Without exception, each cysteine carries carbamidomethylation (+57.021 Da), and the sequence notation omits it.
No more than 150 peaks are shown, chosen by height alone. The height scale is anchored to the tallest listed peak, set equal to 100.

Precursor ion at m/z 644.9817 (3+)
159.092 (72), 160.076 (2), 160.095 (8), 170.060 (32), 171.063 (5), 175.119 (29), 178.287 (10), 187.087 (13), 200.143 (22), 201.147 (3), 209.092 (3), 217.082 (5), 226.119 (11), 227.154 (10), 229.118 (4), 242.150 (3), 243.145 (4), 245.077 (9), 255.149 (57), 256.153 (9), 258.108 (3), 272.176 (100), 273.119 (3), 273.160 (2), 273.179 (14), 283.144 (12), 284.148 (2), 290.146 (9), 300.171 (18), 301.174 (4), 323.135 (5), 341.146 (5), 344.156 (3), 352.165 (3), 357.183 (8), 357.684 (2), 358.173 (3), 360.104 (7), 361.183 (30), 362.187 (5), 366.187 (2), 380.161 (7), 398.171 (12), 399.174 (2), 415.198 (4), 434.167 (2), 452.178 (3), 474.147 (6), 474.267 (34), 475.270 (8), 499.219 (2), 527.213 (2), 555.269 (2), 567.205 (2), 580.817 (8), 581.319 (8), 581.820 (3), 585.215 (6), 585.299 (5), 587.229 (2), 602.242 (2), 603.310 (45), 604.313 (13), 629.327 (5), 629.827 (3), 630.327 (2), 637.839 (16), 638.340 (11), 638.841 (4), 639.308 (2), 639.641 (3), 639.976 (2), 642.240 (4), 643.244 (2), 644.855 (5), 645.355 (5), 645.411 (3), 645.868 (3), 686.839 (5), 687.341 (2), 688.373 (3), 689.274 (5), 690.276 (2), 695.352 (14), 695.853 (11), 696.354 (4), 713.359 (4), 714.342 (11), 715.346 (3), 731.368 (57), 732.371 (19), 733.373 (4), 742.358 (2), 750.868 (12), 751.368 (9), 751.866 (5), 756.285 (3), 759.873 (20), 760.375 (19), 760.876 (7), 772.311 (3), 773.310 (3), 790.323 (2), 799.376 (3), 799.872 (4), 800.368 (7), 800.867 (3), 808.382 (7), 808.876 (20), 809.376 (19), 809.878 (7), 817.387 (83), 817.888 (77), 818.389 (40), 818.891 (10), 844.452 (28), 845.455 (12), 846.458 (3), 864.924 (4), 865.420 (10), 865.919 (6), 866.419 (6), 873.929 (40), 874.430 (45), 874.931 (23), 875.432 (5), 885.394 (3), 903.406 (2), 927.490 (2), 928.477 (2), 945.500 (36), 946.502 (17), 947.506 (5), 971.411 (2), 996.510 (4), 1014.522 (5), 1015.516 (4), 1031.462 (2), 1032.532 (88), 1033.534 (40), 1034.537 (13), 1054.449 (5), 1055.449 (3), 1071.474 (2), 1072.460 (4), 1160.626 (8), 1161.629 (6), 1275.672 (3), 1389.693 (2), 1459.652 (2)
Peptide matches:
1) WLDEDNKSTLQELADR	99%
Precursor error: +0.4 ppm; Matched intensity: 81%; Backbone bonds with an ion: 15 of 15; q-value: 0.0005
Peak assignments: 159.092 (immonium W), 160.095 (immonium W+i), 175.119 (y1), 217.082 (int(DE-CO)), 229.118 (int(LD)), 242.150 (int(LQ)), 243.145 (int(NK)), 245.077 (int(DE)), 258.108 (int(QE)), 272.176 (a2), 273.119 (y2-NH3), 273.179 (a2+i), 290.146 (y2), 300.171 (b2), 301.174 (b2+i), 344.156 (y3-NH3), 357.183 (y6-H2O²⁺), 357.684 (y6-H2O²⁺+i), 358.173 (int(DNK)), 360.104 (int(DED)), 361.183 (y3), 362.187 (y3+i), 366.187 (y6²⁺), 415.198 (b3), 474.147 (int(DEDN)), 474.267 (y4), 475.270 (y4+i), 580.817 (y10²⁺), 581.319 (y10²⁺+i), 581.820 (y10²⁺+2i), 585.299 (y5-H2O), 603.310 (y5), 604.313 (y5+i), 629.327 (y11-NH3²⁺), 629.827 (y11-NH3²⁺+i), 630.327 (y11-NH3²⁺+2i), 637.839 (y11²⁺), 638.340 (y11²⁺+i), 638.841 (y11²⁺+2i), 639.308 (p-NH3³⁺), 639.641 (p-NH3³⁺+i), 639.976 (p-NH3³⁺+2i), 686.839 (y12-NH3²⁺), 687.341 (y12-NH3²⁺+i), 695.352 (y12²⁺), 695.853 (y12²⁺+i), 696.354 (y12²⁺+2i), 713.359 (y6-H2O), 714.342 (y6-NH3), 715.346 (y6-NH3+i), 731.368 (y6), 732.371 (y6+i), 733.373 (y6+2i), 750.868 (y13-H2O²⁺), 751.368 (y13-H2O²⁺+i), 751.866 (y13-H2O²⁺+2i), 756.285 (b6-NH3), 759.873 (y13²⁺), 760.375 (y13²⁺+i), 760.876 (y13²⁺+2i), 773.310 (b6), 808.382 (y14-H2O²⁺), 808.876 (y14-NH3²⁺), 809.376 (y14-NH3²⁺+i), 809.878 (y14-NH3²⁺+2i), 817.387 (y14²⁺), 817.888 (y14²⁺+i), 818.389 (y14²⁺+2i), 818.891 (y14²⁺+3i), 844.452 (y7), 845.455 (y7+i), 846.458 (y7+2i), 864.924 (y15-H2O²⁺), 865.420 (y15-NH3²⁺), 865.919 (y15-NH3²⁺+i), 866.419 (y15-NH3²⁺+2i), 873.929 (y15²⁺), 874.430 (y15²⁺+i), 874.931 (y15²⁺+2i), 875.432 (y15²⁺+3i), 927.490 (y8-H2O), 928.477 (y8-NH3), 945.500 (y8), 946.502 (y8+i), 947.506 (y8+2i), 971.411 (b8-NH3), 1014.522 (y9-H2O), 1015.516 (y9-H2O+i), 1032.532 (y9), 1033.534 (y9+i), 1034.537 (y9+2i), 1071.474 (b9-H2O), 1072.460 (b9-NH3), 1160.626 (y10), 1161.629 (y10+i), 1389.693 (y12)

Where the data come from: Sample organism: Escherichia coli. Anti-FLAG pulldown with TEV elution; sulfo-SDA crosslinking (50-1000 µM) with UV stimulation at 365 nm; LysC/trypsin digestion; Superdex peptide SEC fractionation; nanoLC on 50 cm EASY-Spray C18; Orbitrap Fusion Lumos DDA with HCD; xiSEARCH. The sample: run type: fraction series; strain: K12; material: affinity pull-down eluate from cell lysate; genotype: SPA-tagged rpoB; treatment: anti-FLAG pull-down, bait RpoB; extract: sulfo-SDA crosslinked tryptic peptides, peptide size exclusion fraction; fraction: SEC fraction 11. Enzyme used for proteolysis: trypsin. Instrument used: Orbitrap Fusion Lumos.